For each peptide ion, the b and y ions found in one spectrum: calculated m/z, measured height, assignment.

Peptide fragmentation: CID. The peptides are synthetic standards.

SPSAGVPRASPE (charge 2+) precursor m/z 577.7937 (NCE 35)
185.092 40 b2
245.113 140 y2
272.124 110 b3
328.672 10 y6^2+
332.145 30 y3
343.161 519 b4
378.206 110 y7^2+
400.183 40 b5
403.182 70 y4
406.717 50 y8^2+
412.225 50 b9^2+
455.741 20 b10^2+
485.751 50 y10^2+
499.251 440 b6
504.267 90 b11^2+
534.278 370 y11^2+
559.283 589 y5
596.304 10 b7
656.336 999 y6
752.405 70 b8
755.405 170 y7
812.426 909 y8
823.442 50 b9
883.463 170 y9
910.474 230 b10
970.495 120 y10
1007.527 30 b11

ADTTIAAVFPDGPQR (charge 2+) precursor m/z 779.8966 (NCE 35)
400.230 10 y3
457.252 80 y4
458.238 20 y8^2+
502.251 50 b5
572.279 30 y5
573.288 60 b6
644.325 90 b7
669.331 819 y6
743.393 350 b8
744.378 120 y14^2+
816.400 999 y7
890.462 300 b9
915.468 270 y8
986.505 190 y9
987.515 90 b10
1057.542 310 y10
1102.542 20 b11
1159.563 10 b12
1170.627 20 y11
1384.674 10 b14

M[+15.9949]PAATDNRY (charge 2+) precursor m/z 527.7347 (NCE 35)
182.081 282 y1
245.095 348 b2
316.133 239 b3
338.182 43 y2
370.172 43 y6^2+
387.170 326 b4
405.691 65 y7^2+
437.198 999 b8^2+
452.225 825 y3
454.217 109 y8^2+
488.217 87 b5
567.252 304 y4
603.244 434 b6
668.300 543 y5
739.337 673 y6
810.374 478 y7
873.388 109 b8
907.427 109 y8

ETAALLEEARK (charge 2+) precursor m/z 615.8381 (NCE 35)
231.098 30 b2
302.135 80 b3
303.214 60 y2
373.172 140 b4
374.251 250 y3
429.756 110 y7^2+
465.274 160 y8^2+
486.256 230 b5
500.793 340 y9^2+
503.294 360 y4
542.785 70 b10^2+
551.317 260 y10^2+
599.340 260 b6
632.336 619 y5
728.383 100 b7
745.420 999 y6
857.425 30 b8
858.504 410 y7
928.462 30 b9
929.541 150 y8
1000.579 120 y9
1084.563 110 b10